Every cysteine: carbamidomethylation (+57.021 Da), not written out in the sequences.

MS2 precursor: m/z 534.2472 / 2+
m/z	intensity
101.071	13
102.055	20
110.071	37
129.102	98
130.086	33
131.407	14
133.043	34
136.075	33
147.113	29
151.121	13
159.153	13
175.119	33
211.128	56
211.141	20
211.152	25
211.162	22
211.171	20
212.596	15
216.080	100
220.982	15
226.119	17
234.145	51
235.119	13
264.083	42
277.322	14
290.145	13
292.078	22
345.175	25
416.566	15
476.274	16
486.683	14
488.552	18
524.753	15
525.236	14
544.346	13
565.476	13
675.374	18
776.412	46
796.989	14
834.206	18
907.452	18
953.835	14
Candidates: {"CMGDKIESK": "98%"}
Modified residues: only the fixed ones
Mass error: +1.1 ppm
Backbone bonds with an ion: 5 of 8
Source protein: Propionyl-CoA carboxylase alpha chain, mitochondrial (LOC116286391, A0A6P8GWY6)
Residues the ladder does not order: G3-K5, I6-E7
Assigned peaks:
147.11 → y1
234.15 → y2
476.27 → y4
776.41 → y7
907.45 → y8
292.08 → b2
129.10 → y1-H2O
130.09 → y1-NH3
345.18 → y3-H2O
133.04 → a1
264.08 → a2
525.24 → precursor-H2O++
102.06 → E immonium

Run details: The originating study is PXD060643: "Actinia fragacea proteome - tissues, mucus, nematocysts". The sample analysed here came from Actinia fragacea. Proteins were subjected to digestion with trypsin. The instrument in this experiment was Q Exactive HF.